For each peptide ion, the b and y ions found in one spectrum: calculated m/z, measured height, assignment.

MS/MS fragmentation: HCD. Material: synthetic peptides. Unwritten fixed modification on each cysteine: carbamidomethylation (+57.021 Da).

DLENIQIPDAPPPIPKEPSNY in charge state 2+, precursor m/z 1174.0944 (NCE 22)
358.161	26	b3
472.204	158	b4
480.209	184	y4
585.288	342	b5
713.346	342	b6
826.430	999	b7
834.399	500	y7
881.954	105	y16^2
938.496	79	y17^2
995.518	79	y18^2
1026.536	53	b19^2
1060.039	26	y19^2
1083.557	79	b20^2
1109.547	289	b10
1141.589	131	y10
1206.600	53	b11
1238.642	473	y11
1521.758	473	y14

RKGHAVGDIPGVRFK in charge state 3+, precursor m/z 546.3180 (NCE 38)
147.113	170	y1
240.146	120	b4^2
275.664	300	b5^2
285.203	20	b2
294.181	20	y2
325.198	220	b6^2
342.225	10	b3
352.216	290	y6^2
353.709	50	b7^2
411.222	659	b8^2
467.764	40	b9^2
479.284	130	b4
549.351	30	y4
550.321	90	b5
606.372	260	y5
649.389	20	b6
703.425	999	y6
706.411	20	b7
816.509	160	y7
821.438	529	b8
931.536	20	y8
934.522	30	b9
988.557	140	y9
1087.626	30	y10

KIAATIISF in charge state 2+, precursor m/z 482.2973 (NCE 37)
166.086	999	y1
242.186	30	b2
253.118	679	y2
313.223	40	b3
384.261	50	b4
485.308	160	b5
598.392	340	b6
711.476	60	b7
798.508	10	b8

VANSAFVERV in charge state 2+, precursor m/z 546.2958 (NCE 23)
118.086	120	y1
171.113	480	b2
274.187	60	y2
285.156	200	b3
372.188	180	b4
403.230	140	y3
461.243	160	y8^2
487.756	140	b9^2
496.762	120	y9^2
502.298	400	y4
649.367	999	y5
720.404	719	y6
807.436	539	y7
921.479	989	y8
974.505	90	b9
992.516	270	y9

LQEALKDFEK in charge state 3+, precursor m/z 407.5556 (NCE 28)
147.113	999	y1
242.150	695	b2
276.155	261	y2
333.676	174	y5^2
371.193	130	b3
390.219	304	y6^2
423.224	652	y3
425.737	565	y7^2
442.230	174	b4
490.258	999	y8^2
538.251	695	y4
554.288	739	y9^2
666.346	434	y5
779.430	174	y6
850.467	261	y7

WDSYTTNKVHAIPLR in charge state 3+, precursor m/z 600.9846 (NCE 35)
175.119	899	y1
288.203	70	y2
302.114	190	b2
353.722	230	y6^2
385.256	779	y3
389.146	70	b3
467.303	70	y8^2
498.340	220	y4
524.325	140	y9^2
569.377	669	y5
574.849	150	y10^2
625.372	410	y11^2
706.436	999	y6
706.904	180	y12^2
750.420	320	y13^2
805.504	430	y7
807.934	270	y14^2
933.599	120	y8
1047.642	140	y9
1148.690	120	y10
1249.738	70	y11

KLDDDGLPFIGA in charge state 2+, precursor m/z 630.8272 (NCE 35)
147.076	440	y2
242.186	30	b2
260.160	250	y3
357.213	50	b3
379.190	30	b7^2
407.229	20	y4
427.716	190	b8^2
472.240	70	b4
501.251	20	b9^2
504.282	160	y5
587.267	70	b5
644.289	90	b6
757.373	999	b7
854.425	20	b8
904.441	20	y9
1001.494	749	b9
1114.578	50	b10

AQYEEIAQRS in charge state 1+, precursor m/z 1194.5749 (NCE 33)
200.103	919	b2
262.151	210	y2
363.166	390	b3
390.210	210	y3
461.247	310	y4
492.209	470	b4
574.331	929	y5
621.251	999	b5
703.373	799	y6
734.336	460	b6
805.373	250	b7
832.416	100	y7
933.431	100	b8
995.479	140	y8
1089.532	619	b9
1123.538	60	y9

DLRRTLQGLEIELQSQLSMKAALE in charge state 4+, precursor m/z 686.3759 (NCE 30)
148.060	370	y1
229.118	40	b2
261.145	160	y2
431.739	10	y8^2
475.600	20	b12^3
513.295	60	b13^3
527.312	10	b9^2
531.314	80	y5
555.981	30	b14^3
584.992	80	b15^3
591.833	130	b10^2
627.678	10	b16^3
648.375	220	b11^2
662.354	100	y6
665.372	80	b17^3
694.383	30	b18^3
712.896	999	b12^2
749.386	310	y7
755.452	30	b6
769.438	450	b13^2
780.919	20	y14^2
804.441	150	b21^3
828.120	230	b22^3
833.468	380	b14^2
862.470	180	y8
865.814	20	b23^3
876.984	110	b15^2
930.493	30	y17^2
941.013	250	b16^2
990.529	30	y9
997.555	70	b17^2
1041.071	40	b18^2
1077.561	60	y10
1106.591	70	b19^2

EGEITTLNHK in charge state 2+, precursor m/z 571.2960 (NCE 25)
147.113	80	y1
187.071	100	b2
284.172	100	y2
316.114	559	b3
357.201	80	y6^2
398.215	170	y3
413.743	150	y7^2
429.198	100	b4
478.264	120	y8^2
506.775	210	y9^2
511.299	180	y4
530.246	40	b5
612.346	450	y5
713.394	999	y6
826.478	310	y7
955.521	40	y8
995.479	30	b9
1012.542	20	y9

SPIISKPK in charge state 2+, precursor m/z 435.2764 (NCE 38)
147.113	190	y1
185.092	350	b2
244.166	999	y2
298.176	120	b3
372.261	80	y3
391.760	50	y7^2
459.293	170	y4
572.377	360	y5
685.461	190	y6

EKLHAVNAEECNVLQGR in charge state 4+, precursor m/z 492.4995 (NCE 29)
175.119	50	y1
232.140	90	y2
237.145	30	y4^2
360.199	470	y3
374.524	10	b10^3
396.722	10	b7^2
432.240	80	b8^2
473.283	999	y4
496.762	180	b9^2
508.288	20	b4
561.283	220	b10^2
572.352	120	y5
579.325	20	b5
641.298	130	b11^2
678.393	40	b6
686.394	80	y6
698.320	200	b12^2
747.854	30	b13^2
792.436	20	b7
846.425	20	y7
863.473	30	b8
992.516	50	b9
1121.559	50	b10